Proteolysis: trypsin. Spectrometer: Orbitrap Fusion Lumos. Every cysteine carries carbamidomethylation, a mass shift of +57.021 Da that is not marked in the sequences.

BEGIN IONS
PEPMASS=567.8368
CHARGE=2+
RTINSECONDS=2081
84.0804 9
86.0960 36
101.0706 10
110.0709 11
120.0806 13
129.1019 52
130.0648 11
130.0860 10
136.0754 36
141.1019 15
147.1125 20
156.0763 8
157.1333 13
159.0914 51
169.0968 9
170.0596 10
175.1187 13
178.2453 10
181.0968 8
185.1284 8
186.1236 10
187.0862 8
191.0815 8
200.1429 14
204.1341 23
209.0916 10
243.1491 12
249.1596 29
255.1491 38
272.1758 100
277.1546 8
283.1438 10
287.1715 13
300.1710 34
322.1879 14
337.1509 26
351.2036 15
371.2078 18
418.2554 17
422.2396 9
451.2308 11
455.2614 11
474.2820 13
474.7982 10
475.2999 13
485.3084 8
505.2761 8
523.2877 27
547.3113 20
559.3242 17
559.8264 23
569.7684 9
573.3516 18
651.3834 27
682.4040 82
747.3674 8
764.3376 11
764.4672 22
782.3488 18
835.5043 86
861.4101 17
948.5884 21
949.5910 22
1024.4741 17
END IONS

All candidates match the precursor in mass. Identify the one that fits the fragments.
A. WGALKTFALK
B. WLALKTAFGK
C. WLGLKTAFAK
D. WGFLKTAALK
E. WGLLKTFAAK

The peptide is WLALKTAFGK (B).

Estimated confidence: 0.99
Annotation: a2 at 272.1758, y8 at 835.5043, y1-18 at 129.1019, imm W at 159.0914, imm L/I at 86.0960, b2 at 300.1710, y5 at 523.2877, y6 at 651.3834, p-17^2+ isotope at 559.8264, y2 at 204.1341, y7 at 764.4672, y9 isotope at 949.5910, y9 at 948.5884, y1 at 147.1125, b3 at 371.2078, y8^2+ at 418.2554, p-17^2+ at 559.3242, y3 at 351.2036, int LA-28 at 157.1333, imm F at 120.0806, y9^2+ at 474.7982, y1-17 at 130.0860, y2-18 at 186.1236, y4 at 422.2396, imm K-17 at 84.0804, y5-18 at 505.2761, int LA at 185.1284